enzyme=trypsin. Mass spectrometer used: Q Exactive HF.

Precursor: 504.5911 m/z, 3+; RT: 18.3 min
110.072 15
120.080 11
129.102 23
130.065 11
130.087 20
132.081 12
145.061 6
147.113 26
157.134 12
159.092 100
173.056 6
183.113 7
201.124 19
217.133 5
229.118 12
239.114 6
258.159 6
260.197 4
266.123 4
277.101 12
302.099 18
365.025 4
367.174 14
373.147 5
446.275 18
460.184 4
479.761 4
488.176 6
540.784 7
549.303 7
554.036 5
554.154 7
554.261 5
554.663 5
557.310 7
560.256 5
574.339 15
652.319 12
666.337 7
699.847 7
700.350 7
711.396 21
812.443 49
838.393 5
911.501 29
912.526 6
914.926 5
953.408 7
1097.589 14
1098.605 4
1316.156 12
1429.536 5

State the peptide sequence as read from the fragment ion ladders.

Precursor record: m/z 504.5911 | charge 3+ | neutral mass 1510.751 Da.

We read the y series from the C-terminus, starting from water plus a proton (19.018):
y1 147.113: +128.095 = K
y2 260.197: +113.084 = L/I
y3 446.275: +186.078 = W
y4 574.339: +128.064 = Q
y5 711.396: +137.057 = H
y6 812.443: +101.047 = T
y7 911.501: +99.058 = V
y8 1097.589: +186.088 = W
From the end of the y ladder to the whole peptide (MH+): 414.17 = an unread stretch

From these steps alone: [414.17]WVTHQWLK. L is written for L/I.

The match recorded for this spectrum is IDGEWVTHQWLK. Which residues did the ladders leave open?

414.17 = IDGE (calculated 414.175)
Its calculated mass is 1510.757 Da, and the precursor gives 1510.751.

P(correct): 99%
Marked peaks: 159.092 imm(W); 812.443 y6; 911.501 y7; 147.113 y1; 129.102 y1-H2O; 711.396 y5; 130.087 y1-NH3; 201.124 a2; 446.275 y3; 302.099 int. DGE; 110.072 imm(H); 574.339 y4; 367.174 int. THQ; 1097.589 y8; 229.118 b2; 700.350 y11++ isotope; 540.784 y8-NH3++; 557.310 y4-NH3; 699.847 y11++; 549.303 y8++; 488.176 int. DGEW; 173.056 int. DG; 239.114 int. TH; 145.061 int. DG-CO; 260.197 y2; 266.123 int. HQ